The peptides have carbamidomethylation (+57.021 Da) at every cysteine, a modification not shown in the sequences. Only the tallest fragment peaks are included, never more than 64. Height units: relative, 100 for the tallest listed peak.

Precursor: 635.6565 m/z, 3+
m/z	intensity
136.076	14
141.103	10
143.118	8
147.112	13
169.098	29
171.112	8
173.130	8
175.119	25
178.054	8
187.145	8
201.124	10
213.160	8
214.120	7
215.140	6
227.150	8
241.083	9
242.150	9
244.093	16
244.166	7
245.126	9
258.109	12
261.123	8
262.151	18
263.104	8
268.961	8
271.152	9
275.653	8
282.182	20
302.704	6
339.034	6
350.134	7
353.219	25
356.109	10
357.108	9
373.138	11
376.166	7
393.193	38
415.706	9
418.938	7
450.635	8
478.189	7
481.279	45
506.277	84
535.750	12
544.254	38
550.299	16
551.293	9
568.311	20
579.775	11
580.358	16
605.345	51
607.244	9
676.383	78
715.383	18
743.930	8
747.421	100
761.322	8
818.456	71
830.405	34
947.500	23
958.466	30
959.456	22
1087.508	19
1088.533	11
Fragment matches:
175.119  y1+ +R
262.151  y2+ +S
393.193  y3+ +M
506.277  y4+ +L
605.345  y5+ +V
676.383  y6+ +A
747.421  y7+ +A
818.456  y8+ +A
947.500  y9+ +E
169.098  b2+ +PA
282.182  b3+ +I
353.219  b4+ +A
481.279  b5+ +Q
568.311  b6+ +S
715.383  b7+ +F
830.405  b8+ +D
958.466  b9+ +Q
1087.508  b10+ +E
245.126  y2-NH3+
376.166  y3-NH3+
550.299  b6-H2O+
141.103  a2+
143.118  internal AV-CO
171.112  internal AV
213.160  internal VL
214.120  internal AAA
242.150  internal AAV
244.093  internal DQ
258.109  internal QE
263.104  internal FD
350.134  internal SFD
373.138  internal DQE
Putative IDs:
1. PAIAQSFDQEAAAVLMSR (99%)
PTMs: none; Formula: C82H133N23O27S; Error: +0.8 ppm; Bond coverage: 16 of 17; Neutral mass: 1903.948 Da; Termini: one end was not made by the enzyme; Residues whose order the peaks leave open: P1-A2

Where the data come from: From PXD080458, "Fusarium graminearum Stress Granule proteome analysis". Organism(s): Fusarium graminearum. Stress granule-enriched fraction separated by SDS-PAGE; bands excised and trypsin digested; EASY-nLC-1000 with PepMap C18, 90 min gradient; Q Exactive, positive mode, data-dependent top-10 HCD. Conditions of this sample: extract: stress granule-enriched fraction. Cleaved with trypsin. Acquisition instrument: Q Exactive.